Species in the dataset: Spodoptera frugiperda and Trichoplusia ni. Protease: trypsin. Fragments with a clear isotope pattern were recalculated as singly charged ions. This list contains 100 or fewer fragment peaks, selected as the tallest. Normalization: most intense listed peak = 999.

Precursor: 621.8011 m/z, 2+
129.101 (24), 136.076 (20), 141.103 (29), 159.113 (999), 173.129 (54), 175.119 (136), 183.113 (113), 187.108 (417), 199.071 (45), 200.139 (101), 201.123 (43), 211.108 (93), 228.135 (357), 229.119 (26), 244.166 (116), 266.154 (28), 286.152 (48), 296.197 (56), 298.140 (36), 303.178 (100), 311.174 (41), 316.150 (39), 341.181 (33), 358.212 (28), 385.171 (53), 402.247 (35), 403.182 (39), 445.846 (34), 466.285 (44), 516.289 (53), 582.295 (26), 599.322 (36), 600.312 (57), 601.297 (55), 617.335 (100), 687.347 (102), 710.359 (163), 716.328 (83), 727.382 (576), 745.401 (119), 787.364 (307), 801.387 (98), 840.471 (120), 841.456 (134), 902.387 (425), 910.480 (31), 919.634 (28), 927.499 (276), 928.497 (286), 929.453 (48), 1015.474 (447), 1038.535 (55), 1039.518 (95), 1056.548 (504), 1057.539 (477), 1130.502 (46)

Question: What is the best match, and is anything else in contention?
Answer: LNLDADNENPK
Reliability: 99%

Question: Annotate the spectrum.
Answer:
ion	m/z
y9	1015.474
y8	902.387
b2	228.135
y7	787.364
y2	244.166
a2	200.139
b2-NH3	211.108
y6	716.328
y5	601.297
y3-NH3	341.181
y3	358.212
y1-H2O	129.101

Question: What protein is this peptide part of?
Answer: Uncharacterized protein LOC113502492 isoform X1 (LOC113502492, A0A7E5WGP8, Trichoplusia ni), residues 312 to 322.

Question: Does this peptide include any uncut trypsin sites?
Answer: No missed cleavages.

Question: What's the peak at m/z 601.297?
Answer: At m/z 601.297 the ion is y5, which denotes the last 5 residues (NENPK), charge 1+.